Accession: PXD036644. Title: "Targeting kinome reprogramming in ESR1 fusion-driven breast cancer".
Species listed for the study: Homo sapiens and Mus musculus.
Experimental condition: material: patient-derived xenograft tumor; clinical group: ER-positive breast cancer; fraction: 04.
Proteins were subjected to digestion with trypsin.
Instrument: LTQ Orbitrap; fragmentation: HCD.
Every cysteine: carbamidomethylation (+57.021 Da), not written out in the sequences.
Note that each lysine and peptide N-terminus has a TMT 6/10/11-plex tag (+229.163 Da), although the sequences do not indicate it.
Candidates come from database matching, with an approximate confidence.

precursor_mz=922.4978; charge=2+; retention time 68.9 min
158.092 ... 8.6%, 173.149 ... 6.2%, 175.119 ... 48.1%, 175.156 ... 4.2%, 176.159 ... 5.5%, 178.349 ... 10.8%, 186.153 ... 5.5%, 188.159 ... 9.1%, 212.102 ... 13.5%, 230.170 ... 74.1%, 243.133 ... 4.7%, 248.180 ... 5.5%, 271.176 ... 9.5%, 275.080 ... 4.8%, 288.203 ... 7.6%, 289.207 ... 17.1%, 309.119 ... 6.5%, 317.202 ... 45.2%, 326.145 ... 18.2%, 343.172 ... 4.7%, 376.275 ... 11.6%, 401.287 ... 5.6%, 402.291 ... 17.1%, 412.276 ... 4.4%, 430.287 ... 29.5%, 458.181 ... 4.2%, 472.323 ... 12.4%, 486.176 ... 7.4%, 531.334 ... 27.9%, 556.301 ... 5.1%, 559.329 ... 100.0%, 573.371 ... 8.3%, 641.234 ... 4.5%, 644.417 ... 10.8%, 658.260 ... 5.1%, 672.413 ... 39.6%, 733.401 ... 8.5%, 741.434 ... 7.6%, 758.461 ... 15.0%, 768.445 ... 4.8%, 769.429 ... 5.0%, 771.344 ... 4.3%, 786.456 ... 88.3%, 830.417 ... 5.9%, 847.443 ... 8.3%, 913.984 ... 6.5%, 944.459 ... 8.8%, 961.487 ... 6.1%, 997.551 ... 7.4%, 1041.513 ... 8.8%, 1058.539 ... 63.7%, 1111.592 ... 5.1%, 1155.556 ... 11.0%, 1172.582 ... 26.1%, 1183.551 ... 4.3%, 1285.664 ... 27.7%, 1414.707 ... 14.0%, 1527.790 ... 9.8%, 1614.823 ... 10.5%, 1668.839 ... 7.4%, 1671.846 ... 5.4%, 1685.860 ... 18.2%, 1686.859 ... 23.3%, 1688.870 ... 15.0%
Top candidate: SLELNPNNCTALLR
P(correct): 99%
Modified residues: only the fixed ones
Elemental formula: C75[13C]4H135N22[15N]O25S
Calculated monoisotopic mass: 1842.9825 Da
Matched intensity: 83%
Backbone bonds with an ion: 13 of 13
Organism: Mus musculus
Neutral mass: 1842.981 Da
Stretches of unproven order: none
Peak identities: 158.092 = y1-NH3, 175.119 = y1, 212.102 = int(NP), 230.170 = whole tag, 243.133 = int(LE), 271.176 = y2-NH3, 275.080 = int(NC), 288.203 = y2, 289.207 = a1, 317.202 = b1, 326.145 = int(NPN), 401.287 = y3, 402.291 = a2, 412.276 = b2-H2O, 430.287 = b2, 472.323 = y4, 486.176 = int(PNNC), 531.334 = a3, 559.329 = b3, 573.371 = y5, 644.417 = a4, 658.260 = int(PNNCTA), 672.413 = b4, 733.401 = y6, 758.461 = a5, 768.445 = b5-H2O, 769.429 = b5-NH3, 786.456 = b5, 830.417 = y7-NH3, 847.443 = y7, 913.984 = precursor-NH3^2+, 944.459 = y8-NH3, 961.487 = y8, 997.551 = b7, 1041.513 = y9-NH3, 1058.539 = y9, 1111.592 = b8, 1155.556 = y10-NH3, 1172.582 = y10, 1285.664 = y11, 1414.707 = y12, 1527.790 = y13